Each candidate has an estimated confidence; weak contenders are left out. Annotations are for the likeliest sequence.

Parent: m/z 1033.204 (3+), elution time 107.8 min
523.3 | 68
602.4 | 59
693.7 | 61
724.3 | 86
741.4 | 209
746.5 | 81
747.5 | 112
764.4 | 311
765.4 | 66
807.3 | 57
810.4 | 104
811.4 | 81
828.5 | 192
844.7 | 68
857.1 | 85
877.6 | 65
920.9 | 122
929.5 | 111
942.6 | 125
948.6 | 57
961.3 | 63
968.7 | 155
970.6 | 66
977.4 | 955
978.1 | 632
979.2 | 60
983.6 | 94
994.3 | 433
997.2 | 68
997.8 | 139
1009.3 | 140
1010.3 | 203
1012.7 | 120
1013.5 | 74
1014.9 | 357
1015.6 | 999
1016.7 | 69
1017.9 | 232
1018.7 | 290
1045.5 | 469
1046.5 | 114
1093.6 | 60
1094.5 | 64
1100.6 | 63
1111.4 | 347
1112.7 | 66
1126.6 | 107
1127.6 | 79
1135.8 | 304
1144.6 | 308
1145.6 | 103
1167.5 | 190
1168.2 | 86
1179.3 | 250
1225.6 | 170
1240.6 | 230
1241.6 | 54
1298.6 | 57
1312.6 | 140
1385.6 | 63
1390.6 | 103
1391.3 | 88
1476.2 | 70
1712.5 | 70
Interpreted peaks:
| m/z | ion |
|---|---|
| 764.4 | y7 |
| 877.6 | y8 |
| 948.6 | y9 |
| 1045.5 | y10 |
| 523.3 | y10^2 |
| 1144.6 | y11 |
| 1385.6 | y13 |
| 693.7 | y13^2 |
| 929.5 | y17^2 |
| 994.3 | y18^2 |
| 1135.8 | y21^2 |
| 1179.3 | y22^2 |
| 741.4 | b7 |
| 828.5 | b8 |
| 1012.7 | b10 |
| 1240.6 | b12 |
| 857.1 | b16^2 |
| 977.4 | b18^2 |
| 1167.5 | b22^2 |
| 1390.6 | b26^2 |
| 1476.2 | b28^2 |
| 724.3 | b7-NH3 |
| 810.4 | b8-H2O |
| 1093.6 | b11-H2O |
| 1094.5 | b11-NH3 |
| 968.7 | b18-H2O^2 |
| 1111.4 | b21^2 or b11 |
| 1126.6 | y11-H2O or y21-H2O^2 |
| 765.4 | y7+i |
| 1013.5 | b10+i |
| 1046.5 | y10+i |
| 1145.6 | y11+i |
| 1241.6 | b12+i |
Peptide call: IANQSNLSPSVEPYIVQLVPAIC[Carbamidomethyl]TNAGNK
Chance of being right: 90%
Close rivals: none
Chemical formula: C135H221N37O44S
Protein match: Elongation factor 3A (YEF3, P16521)
Taxon: Saccharomyces cerevisiae
Measured neutral mass: 3096.590 Da

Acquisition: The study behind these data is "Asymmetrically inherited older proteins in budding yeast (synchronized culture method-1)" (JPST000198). The sample analysed here came from Saccharomyces cerevisiae. Sample details: material: mother cells; treatment: alpha-factor synchronization; time: one cell cycle after G1 release; fraction: fraction 10. Digest: trypsin. Instrument used: LTQ Orbitrap. Fragments were measured at unit resolution, so match them within 0.5 m/z.